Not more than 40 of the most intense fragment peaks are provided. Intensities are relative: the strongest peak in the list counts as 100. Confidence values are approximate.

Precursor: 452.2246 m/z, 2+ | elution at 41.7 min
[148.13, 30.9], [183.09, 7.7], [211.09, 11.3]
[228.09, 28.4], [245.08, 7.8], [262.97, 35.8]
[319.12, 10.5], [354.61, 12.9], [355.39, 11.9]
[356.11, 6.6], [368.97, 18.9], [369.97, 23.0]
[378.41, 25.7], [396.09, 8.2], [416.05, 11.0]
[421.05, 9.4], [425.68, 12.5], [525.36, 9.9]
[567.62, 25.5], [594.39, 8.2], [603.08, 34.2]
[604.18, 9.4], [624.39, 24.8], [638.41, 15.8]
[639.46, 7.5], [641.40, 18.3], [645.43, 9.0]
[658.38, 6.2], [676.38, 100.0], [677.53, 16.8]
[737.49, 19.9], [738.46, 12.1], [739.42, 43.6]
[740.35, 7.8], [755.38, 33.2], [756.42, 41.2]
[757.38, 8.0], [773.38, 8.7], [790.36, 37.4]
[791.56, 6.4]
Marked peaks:
y1: 148.13
b2-NH3: 211.09
b2: 228.09
y2-H2O: 245.08
y2: 262.97
b6-NH3: 624.39
b6: 641.40
y6-H2O: 658.38
y6: 676.38
y6 iso1: 677.53
b7-NH3: 739.42
b7-NH3 iso1: 740.35
b7: 756.42
b7 iso1: 757.38
y7-NH3: 773.38
y7: 790.36
y7 iso1: 791.56
Likeliest peptide: LNGKDIDE
Certainty: 0.95
Other contenders: none
Mods: none | Calculated monoisotopic mass: 902.4345 Da | Error: +0.1 ppm | Share of listed intensity explained: 56% | Bonds covered: 4 of 7 | Protein's organism: Schizosaccharomyces pombe | Stretches of unproven order: G3-I6

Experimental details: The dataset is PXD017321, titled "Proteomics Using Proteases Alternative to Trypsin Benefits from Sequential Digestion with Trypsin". The sample was sourced from Schizosaccharomyces pombe OY26. How were the spectra acquired? On LTQ Orbitrap Elite, using CID. Fragment tolerance: 0.5 m/z.